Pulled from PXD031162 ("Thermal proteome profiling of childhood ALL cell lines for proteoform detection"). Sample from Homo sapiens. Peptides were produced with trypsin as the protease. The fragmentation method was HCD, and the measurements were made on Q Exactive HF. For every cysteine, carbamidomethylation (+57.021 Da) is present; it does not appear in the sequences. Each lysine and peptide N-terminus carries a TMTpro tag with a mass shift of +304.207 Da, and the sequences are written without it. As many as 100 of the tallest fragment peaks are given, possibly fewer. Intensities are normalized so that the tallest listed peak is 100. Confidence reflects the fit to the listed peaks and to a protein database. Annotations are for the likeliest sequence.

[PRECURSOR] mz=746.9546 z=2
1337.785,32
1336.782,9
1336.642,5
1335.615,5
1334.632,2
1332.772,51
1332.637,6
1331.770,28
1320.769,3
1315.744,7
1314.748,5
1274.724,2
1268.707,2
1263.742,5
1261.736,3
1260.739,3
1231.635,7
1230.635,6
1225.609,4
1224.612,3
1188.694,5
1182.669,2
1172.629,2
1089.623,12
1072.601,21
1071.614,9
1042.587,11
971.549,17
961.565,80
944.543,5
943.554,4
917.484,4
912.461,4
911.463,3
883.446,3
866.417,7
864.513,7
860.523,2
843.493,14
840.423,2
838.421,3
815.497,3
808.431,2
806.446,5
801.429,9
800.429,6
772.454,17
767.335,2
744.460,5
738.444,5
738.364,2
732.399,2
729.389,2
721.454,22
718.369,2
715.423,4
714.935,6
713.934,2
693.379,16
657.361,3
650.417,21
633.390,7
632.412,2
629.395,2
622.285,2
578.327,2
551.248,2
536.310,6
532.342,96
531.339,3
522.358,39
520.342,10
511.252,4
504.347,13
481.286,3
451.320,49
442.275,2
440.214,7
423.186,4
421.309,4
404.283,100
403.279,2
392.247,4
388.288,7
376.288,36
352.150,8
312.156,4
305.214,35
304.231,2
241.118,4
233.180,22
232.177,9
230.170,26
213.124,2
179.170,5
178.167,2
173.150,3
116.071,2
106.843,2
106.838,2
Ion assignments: y1 +K (451.320) | y2 +A (522.358) | y3 +Q (650.417) | y4 +A (721.454) | y5 +E(me) (864.513) | y6 +P (961.565) | y6^2 (481.286) | y7 +Q (1089.623) | b1 +V (404.283) | b2 +Q (532.342) | b3 +P (629.395) | b4 +E(me) (772.454) | b5 +A (843.493) | b6 +Q (971.549) | b7 +A (1042.587) | y3-NH3 (633.390) | y6-H2O (943.554) | y6-NH3 (944.543) | y7-H2O (1071.614) | y7-NH3 (1072.601) | y7-H2O^2 (536.310) | a1 (376.288) | a2 (504.347) | a4 (744.460) | a5 (815.497) | precursor-NH3^2 (738.444) | int PE(me)-CO (213.124) | int PE(me) (241.118) | int PE(me)A (312.156) | int QPE(me)A (440.214) | int PE(me)AQA (511.252) | intact tag (305.214)
Peptide matches:
1. VQPE(me)AQAK 90%
Precursor error: +2.7 ppm
Cleavages seen: 7 of 7
Source protein: Proteasome activator complex subunit 1 (PSME1, Q06323)
Location: 6-13
Order taken from the database: none